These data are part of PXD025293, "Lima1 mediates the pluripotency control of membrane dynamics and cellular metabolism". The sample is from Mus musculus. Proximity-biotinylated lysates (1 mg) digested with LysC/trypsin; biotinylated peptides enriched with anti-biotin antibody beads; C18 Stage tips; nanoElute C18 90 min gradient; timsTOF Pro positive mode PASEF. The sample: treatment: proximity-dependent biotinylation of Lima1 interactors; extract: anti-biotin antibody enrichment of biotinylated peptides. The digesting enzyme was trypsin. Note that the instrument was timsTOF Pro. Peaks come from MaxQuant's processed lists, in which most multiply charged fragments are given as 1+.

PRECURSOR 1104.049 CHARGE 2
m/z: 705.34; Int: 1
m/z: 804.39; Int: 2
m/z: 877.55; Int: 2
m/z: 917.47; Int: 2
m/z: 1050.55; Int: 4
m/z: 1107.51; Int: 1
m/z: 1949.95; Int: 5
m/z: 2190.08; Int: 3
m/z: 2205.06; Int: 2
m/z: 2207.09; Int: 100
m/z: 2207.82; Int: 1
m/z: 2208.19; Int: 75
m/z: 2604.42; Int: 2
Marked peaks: 1949.95 = y_18; 2207.09 = precursor
Peptide matches:
1) SGIPGC[+57.0215]IFVHASGFIGGHHTR	60%
2) none of these	40%